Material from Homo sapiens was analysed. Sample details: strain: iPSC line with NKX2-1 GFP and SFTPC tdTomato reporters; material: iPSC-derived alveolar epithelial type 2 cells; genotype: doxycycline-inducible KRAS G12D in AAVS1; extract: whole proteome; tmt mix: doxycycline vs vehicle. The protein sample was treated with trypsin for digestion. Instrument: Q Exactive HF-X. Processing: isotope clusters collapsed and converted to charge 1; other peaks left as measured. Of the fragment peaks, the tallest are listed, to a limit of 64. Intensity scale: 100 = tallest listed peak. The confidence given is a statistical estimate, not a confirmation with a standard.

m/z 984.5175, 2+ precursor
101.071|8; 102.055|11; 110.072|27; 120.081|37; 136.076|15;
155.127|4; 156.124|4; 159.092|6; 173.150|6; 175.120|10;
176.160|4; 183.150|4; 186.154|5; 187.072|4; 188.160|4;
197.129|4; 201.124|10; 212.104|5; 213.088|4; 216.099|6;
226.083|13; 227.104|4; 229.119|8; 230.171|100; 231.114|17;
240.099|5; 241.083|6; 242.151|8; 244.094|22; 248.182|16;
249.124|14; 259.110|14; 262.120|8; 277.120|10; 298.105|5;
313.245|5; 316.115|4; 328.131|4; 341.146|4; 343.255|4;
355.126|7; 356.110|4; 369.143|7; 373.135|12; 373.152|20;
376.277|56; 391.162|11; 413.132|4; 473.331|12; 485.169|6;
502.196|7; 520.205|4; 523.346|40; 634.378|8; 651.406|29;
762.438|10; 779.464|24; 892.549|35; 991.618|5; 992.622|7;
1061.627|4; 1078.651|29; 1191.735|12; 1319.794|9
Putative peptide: EFNEEGALSVLQQFK(tmt)
Conf.: confident
Next best: none in contention
Theoretical neutral mass: 1967.0203 Da
Mass error: +0.1 ppm
Share of listed intensity explained: 74%
Bonds covered: 12 of 14
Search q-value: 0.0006
Protein match: Heterogeneous nuclear ribonucleoprotein R (HNRNPR, O43390)
Protein positions: 70-84
Observed mass: 1967.020 Da
Order not shown by the fragments: E1-F2, G6-A7
Fragment ions: imm(Q) (101.071), a1 (102.055), imm(F) (120.081), internal EG (187.072), internal LS (201.124), internal NE-CO (216.099), internal NE-H2O (226.083), tag ion (230.171), internal LQ (242.151), internal NE (244.094), a2 (249.124), b2-H2O (259.110), internal FN (262.120), b2 (277.120), internal EEG-H2O (298.105), internal EEG (316.115), internal NEE-H2O (355.126), internal NEE (373.135), b3-H2O (373.152), y1 (376.277), b3 (391.162), b4-H2O (502.196), b4 (520.205), y2 (523.346), y3-NH3 (634.378), y3 (651.406), y4-NH3 (762.438), y4 (779.464), y5 (892.549), y6 (991.618), y7-NH3 (1061.627), y7 (1078.651), y8 (1191.735), y10 (1319.794)